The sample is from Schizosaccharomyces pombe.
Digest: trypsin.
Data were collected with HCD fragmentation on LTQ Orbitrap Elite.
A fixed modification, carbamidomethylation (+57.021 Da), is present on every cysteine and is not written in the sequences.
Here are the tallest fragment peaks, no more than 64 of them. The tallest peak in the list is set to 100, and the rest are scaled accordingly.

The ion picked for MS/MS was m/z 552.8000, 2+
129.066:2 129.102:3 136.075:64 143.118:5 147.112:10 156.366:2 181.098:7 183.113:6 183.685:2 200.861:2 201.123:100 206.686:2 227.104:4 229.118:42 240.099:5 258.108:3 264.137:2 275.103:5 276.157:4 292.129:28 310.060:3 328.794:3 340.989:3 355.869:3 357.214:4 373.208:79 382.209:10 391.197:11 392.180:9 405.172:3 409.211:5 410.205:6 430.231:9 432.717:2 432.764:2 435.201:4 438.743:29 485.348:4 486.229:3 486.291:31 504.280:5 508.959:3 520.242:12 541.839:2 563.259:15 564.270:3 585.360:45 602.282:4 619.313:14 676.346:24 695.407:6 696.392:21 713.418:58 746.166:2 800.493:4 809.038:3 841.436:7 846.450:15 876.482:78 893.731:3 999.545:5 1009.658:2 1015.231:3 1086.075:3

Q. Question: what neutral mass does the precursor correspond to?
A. (m/z − 1.00728) × 2 = 1103.585 Da.

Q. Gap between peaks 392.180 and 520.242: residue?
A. The gap amounts to 128.062; the matching residue is glutamine (Q) at residue mass 128.059.

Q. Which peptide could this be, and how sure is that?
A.
* DLYQVLPEK 0.99

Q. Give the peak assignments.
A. y1-H2O (129.10) | imm(Y) (136.08) | y1 (147.11) | a2 (201.12) | int. PE (227.10) | b2 (229.12) | y2 (276.16) | int. YQ (292.13) | y6²⁺ (357.21) | y3 (373.21) | int. YQV (391.20) | b3 (392.18) | y7-NH3²⁺ (430.23) | y7²⁺ (438.74) | y4 (486.29) | int. LYQV (504.28) | b4 (520.24) | y5 (585.36) | b5-NH3 (602.28) | b5 (619.31) | y6-H2O (695.41) | y6-NH3 (696.39) | y6 (713.42) | y7 (876.48)